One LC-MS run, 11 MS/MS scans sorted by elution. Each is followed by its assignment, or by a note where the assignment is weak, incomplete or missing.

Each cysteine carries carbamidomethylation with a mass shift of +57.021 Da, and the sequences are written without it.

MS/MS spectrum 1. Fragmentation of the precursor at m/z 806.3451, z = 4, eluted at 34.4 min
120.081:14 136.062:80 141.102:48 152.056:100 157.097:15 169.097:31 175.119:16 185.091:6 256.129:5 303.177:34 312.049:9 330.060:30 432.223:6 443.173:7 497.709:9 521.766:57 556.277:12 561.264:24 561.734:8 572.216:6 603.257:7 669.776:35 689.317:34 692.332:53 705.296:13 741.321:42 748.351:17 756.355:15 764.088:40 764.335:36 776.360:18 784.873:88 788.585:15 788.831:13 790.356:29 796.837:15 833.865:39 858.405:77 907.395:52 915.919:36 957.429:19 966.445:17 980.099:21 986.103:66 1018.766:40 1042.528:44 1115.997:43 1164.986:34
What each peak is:
* 175.119 = y1 +R
* 303.177 = y2 +Q
* 432.223 = y3 +E
* 561.264 = y4 +E
* 689.317 = y5 +Q
* 1042.528 = y8 +PQK
* 521.766 = y8^2
* 741.321 = y12^2
* 833.865 = y14^2 +GQ
* 907.395 = y15^2 +F
* 1018.766 = y26^3
* 788.585 = y27^4 +P
* 169.097 = b2 +AP
* 256.129 = b3 +S
* 705.296 = b13^2
* 556.277 = y9-H3PO4^2
* 692.332 = y12-H3PO4^2
* 796.837 = y13-NH3^2
* 784.873 = y14-H3PO4^2
* 858.405 = y15-H3PO4^2
* 915.919 = y16-H3PO4^2
* 966.445 = y17-H3PO4^2
* 141.102 = a2
* 157.097 = PS-CO internal
* 185.091 = PS internal
* 572.216 = PSEEE internal
* 120.081 = imm(F)
* 788.831 = y27^4+i
Suggested sequence: APSEEELHGDQTDFGQGSQS(+79.97)PQKQEEQR
Probability correct: 95%

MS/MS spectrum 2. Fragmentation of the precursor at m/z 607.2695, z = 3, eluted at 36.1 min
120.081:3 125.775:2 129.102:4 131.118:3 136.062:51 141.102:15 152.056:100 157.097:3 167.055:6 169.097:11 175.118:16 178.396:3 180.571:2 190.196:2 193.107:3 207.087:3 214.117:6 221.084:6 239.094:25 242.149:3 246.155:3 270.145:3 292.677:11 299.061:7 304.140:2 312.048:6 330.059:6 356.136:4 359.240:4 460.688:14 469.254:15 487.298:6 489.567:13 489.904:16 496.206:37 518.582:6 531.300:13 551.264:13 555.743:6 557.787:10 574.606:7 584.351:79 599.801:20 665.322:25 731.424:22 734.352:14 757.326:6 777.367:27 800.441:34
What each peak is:
* 175.118 = y1 +R
* 246.155 = y2 +A
* 359.240 = y3 +L
* 487.298 = y4 +Q
* 584.351 = y5 +P
* 292.677 = y5^2
* 731.424 = y6 +F
* 169.097 = b2 +AP
* 800.441 = y7-H3PO4
* 469.254 = y8-H3PO4^2
* 599.801 = y11-H3PO4^2
* 665.322 = y12-H3PO4^2
* 777.367 = y14-H3PO4^2
* 496.206 = b10-H3PO4^2
* 141.102 = a2
* 574.606 = p-H3PO4^3
* 242.149 = QL internal
* 356.136 = SHM internal
* 120.081 = imm(F)
Suggested sequence: APSHMSSSHS(+79.97)FPQLAR
Probability correct: 98%

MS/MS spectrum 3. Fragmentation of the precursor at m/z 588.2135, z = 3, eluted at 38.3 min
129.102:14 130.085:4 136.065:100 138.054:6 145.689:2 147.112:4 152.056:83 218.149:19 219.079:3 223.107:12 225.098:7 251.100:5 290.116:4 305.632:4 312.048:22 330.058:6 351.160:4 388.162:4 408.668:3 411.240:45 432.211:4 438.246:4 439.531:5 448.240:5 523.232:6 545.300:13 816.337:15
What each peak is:
* 147.112 = y1 +K
* 218.149 = y2 +A
* 448.240 = y4 +TE
* 251.100 = b2 +YS
* 388.162 = b3 +H
* 129.102 = y1-H2O
* 130.085 = y1-NH3
* 223.107 = a2
Suggested sequence: YSHS(+79.97)YLS(+79.97)DSDTEAK
Probability correct: 20%
Alternative assignments: YSHSYLS(+79.97)DS(+79.97)DTEAK, probability 20%; YSHSY(+79.97)LS(+79.97)DSDTEAK, probability 15%; YSHS(+79.97)YLSDS(+79.97)DTEAK, probability 15%; anything else, probability 30%

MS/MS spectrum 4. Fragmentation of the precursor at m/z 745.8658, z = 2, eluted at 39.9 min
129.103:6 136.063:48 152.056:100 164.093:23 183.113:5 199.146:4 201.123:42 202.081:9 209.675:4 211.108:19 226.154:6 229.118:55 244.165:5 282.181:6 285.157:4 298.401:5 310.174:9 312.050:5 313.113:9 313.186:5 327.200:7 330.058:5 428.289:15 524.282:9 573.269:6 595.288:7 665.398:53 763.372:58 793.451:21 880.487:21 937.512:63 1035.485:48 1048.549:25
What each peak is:
* 244.165 = y2 +PK
* 595.288 = y5 +ALS(+79.97)
* 763.372 = y7 +PA
* 1035.485 = y11
* 229.118 = b2 +EV
* 129.103 = y1-H2O
* 226.154 = y2-H2O
* 313.186 = y3-H3PO4
* 665.398 = y7-H3PO4
* 793.451 = y9-H3PO4
* 880.487 = y10-H3PO4
* 937.512 = y11-H3PO4
* 573.269 = y12-H2O^2
* 211.108 = b2-H2O
* 310.174 = b3-H2O
* 201.123 = a2
* 202.081 = GSG internal
* 285.157 = VQG internal
* 327.200 = VVQ internal
Suggested sequence: EVVQGSGAPAALS(+79.97)PK
Probability correct: 99%

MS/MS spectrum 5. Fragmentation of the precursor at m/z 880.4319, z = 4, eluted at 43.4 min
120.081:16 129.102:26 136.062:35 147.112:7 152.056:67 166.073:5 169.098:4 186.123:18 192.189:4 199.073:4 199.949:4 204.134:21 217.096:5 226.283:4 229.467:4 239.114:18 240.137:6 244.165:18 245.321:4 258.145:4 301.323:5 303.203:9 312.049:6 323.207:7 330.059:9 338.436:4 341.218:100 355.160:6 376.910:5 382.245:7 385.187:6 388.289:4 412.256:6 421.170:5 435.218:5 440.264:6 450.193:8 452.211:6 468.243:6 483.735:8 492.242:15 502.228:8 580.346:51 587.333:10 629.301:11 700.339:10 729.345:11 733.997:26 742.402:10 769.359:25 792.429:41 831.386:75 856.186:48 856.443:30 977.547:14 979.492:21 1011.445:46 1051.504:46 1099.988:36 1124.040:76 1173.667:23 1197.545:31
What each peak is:
* 147.112 = y1 +K
* 244.165 = y2 +P
* 341.218 = y3 +P
* 412.256 = y4 +A
* 580.346 = y6 +PA
* 792.429 = y8 +PD
* 977.547 = y10 +GK
* 1173.667 = y12 +PV
* 587.333 = y12^2
* 258.145 = b3 +GSI
* 129.102 = y1-H2O
* 323.207 = y3-H2O
* 240.137 = b3-H2O
* 355.160 = b4-H2O
* 450.193 = b9-H3PO4^2
* 1197.545 = b12-H3PO4
* 382.245 = PVGK internal
* 452.211 = PDPAA internal
Suggested sequence: GSIDREDGS(+79.97)LQGPIGNQHIYQPVGKPDPAAPPK
Probability correct: 60%
Alternative assignments: GS(+79.97)IDREDGSLQGPIGNQHIYQPVGKPDPAAPPK, probability 25%

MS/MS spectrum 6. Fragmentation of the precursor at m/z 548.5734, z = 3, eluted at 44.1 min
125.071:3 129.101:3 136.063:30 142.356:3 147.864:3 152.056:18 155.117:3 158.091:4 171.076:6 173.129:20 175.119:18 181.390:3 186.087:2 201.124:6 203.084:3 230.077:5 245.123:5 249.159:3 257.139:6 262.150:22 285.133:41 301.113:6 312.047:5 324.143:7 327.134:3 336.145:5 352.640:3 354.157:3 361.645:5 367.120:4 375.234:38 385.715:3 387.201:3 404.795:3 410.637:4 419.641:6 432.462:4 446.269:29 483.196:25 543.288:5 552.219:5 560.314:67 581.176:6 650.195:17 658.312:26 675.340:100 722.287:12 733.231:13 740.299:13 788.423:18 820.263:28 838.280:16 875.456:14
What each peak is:
* 175.119 = y1 +R
* 262.150 = y2 +S
* 375.234 = y3 +L
* 446.269 = y4 +A
* 560.314 = y5 +N
* 675.340 = y6 +D
* 788.423 = y7 +I
* 875.456 = y8 +S
* 285.133 = b2 +HF
* 581.176 = b4 +S(+79.97)E
* 158.091 = y1-NH3
* 245.123 = y2-NH3
* 543.288 = y5-NH3
* 658.312 = y6-NH3
* 354.157 = b3-H3PO4
* 483.196 = b4-H3PO4
* 650.195 = b5-H2O
* 336.145 = b6-H3PO4^2
* 838.280 = b7-H2O
* 419.641 = b7-H2O^2
* 257.139 = a2
* 173.129 = SI-CO internal
* 186.087 = NA internal
* 201.124 = SI internal
* 230.077 = DN internal
* 301.113 = DNA internal
Suggested sequence: HFS(+79.97)ESTSIDNALSR
Probability correct: 95%
Alternative assignments: HFSES(+79.97)TSIDNALSR, probability 5%

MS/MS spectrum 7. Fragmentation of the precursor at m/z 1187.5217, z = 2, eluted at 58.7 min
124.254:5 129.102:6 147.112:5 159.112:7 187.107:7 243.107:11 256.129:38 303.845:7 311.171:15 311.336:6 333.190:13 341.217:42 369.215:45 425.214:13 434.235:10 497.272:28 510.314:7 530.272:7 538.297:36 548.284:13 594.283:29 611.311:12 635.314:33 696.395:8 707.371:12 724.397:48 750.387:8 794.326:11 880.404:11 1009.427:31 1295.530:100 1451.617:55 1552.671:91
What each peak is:
* 147.112 = y1 +K
* 333.190 = y2 +W
* 434.235 = y3 +T
* 548.284 = y4 +N
* 635.314 = y5 +S
* 880.404 = y7 +NM
* 1009.427 = y8 +E
* 1295.530 = y11 +GND
* 1451.617 = y13 +GV
* 1552.671 = y14 +T
* 187.107 = b2 +SV
* 129.102 = y1-H2O
* 530.272 = y4-H2O
* 256.129 = b3-H3PO4
* 369.215 = b4-H3PO4
* 497.272 = b5-H3PO4
* 611.311 = b6-H3PO4
* 724.397 = b7-H3PO4
* 159.112 = a2
* 243.107 = QN internal
Suggested sequence: SVS(+79.97)IQNITGVGNDENMSNTWK
Probability correct: 85%
Alternative assignments: S(+79.97)VSIQNITGVGNDENMSNTWK, probability 15%

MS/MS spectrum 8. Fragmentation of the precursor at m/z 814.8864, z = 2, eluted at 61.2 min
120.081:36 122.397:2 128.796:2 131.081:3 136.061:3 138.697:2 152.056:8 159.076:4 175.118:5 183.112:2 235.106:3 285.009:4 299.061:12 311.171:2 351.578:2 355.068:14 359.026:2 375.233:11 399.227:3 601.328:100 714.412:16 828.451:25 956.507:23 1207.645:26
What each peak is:
* 175.118 = y1 +R
* 375.233 = y3 +SL
* 601.328 = y5 +PE
* 714.412 = y6 +I
* 828.451 = y7 +N
* 956.507 = y8 +Q
* 159.076 = b2 +SA
* 131.081 = a2
* 120.081 = imm(F)
Suggested sequence: SAFS(+79.97)SLQNIPESLR
Probability correct: 55%
Alternative assignments: SAFSS(+79.97)LQNIPESLR, probability 40%

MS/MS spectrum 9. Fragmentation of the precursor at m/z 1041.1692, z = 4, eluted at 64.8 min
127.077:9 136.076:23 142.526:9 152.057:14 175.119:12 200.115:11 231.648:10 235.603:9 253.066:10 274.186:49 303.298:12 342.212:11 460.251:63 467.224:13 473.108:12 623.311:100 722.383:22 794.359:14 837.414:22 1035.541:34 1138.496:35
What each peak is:
* 175.119 = y1 +R
* 274.186 = y2 +V
* 460.251 = y4 +GE
* 623.311 = y5 +Y
* 722.383 = y6 +V
* 837.414 = y7 +D
* 1138.496 = y10 +GDE
* 467.224 = b4-H2O
* 136.076 = imm(Y)
Suggested sequence: EIQNMDDNIDETYGVNVQFES(+79.97)DEEEGDEDVYGEVR
Probability correct: 30%
Alternative assignments: EIQNMDDNIDET(+79.97)YGVNVQFESDEEEGDEDVYGEVR, probability 20%; EIQNMDDNIDETY(+79.97)GVNVQFESDEEEGDEDVYGEVR, probability 10%; anything else, probability 40%

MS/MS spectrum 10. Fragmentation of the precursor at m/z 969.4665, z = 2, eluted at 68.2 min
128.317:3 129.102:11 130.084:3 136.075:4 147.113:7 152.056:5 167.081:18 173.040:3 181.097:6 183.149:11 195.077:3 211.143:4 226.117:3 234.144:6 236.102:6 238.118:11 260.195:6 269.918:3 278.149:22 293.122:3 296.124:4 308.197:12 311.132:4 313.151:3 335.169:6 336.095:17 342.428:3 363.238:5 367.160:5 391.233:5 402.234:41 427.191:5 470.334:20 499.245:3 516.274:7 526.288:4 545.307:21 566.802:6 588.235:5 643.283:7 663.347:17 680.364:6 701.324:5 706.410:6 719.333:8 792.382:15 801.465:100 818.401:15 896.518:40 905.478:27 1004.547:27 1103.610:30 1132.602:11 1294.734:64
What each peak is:
* 147.113 = y1 +K
* 234.144 = y2 +S
* 402.234 = y4 +PA
* 516.274 = y5 +N
* 663.347 = y6 +F
* 792.382 = y7 +E
* 905.478 = y8 +L
* 1004.547 = y9 +V
* 1103.610 = y10 +V
* 129.102 = y1-H2O
* 130.084 = y1-NH3
* 499.245 = y5-NH3
* 311.132 = b4-H3PO4
* 367.160 = PGPD internal
* 526.288 = PDTLV internal
Suggested sequence: SS(+79.97)PGPDTLVVLEFNPASK
Probability correct: 55%
Alternative assignments: S(+79.97)SPGPDTLVVLEFNPASK, probability 25%; SSPGPDT(+79.97)LVVLEFNPASK, probability 20%

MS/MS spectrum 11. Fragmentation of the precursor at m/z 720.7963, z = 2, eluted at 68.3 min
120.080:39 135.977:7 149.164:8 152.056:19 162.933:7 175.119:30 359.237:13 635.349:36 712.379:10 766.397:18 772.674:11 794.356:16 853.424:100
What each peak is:
* 175.119 = y1 +R
* 359.237 = y3 +AL
* 635.349 = y5 +FE
* 766.397 = y6 +M
* 853.424 = y7 +S
* 120.080 = imm(F)
Suggested sequence: TGS(+79.97)DFSMFEALR
Probability correct: 65%
Alternative assignments: T(+79.97)GSDFSMFEALR, probability 25%

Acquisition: Species: Homo sapiens. Sample details: material: cancer cell line. Proteins were subjected to digestion with trypsin. The experiment used Q Exactive Plus as its mass spectrometer.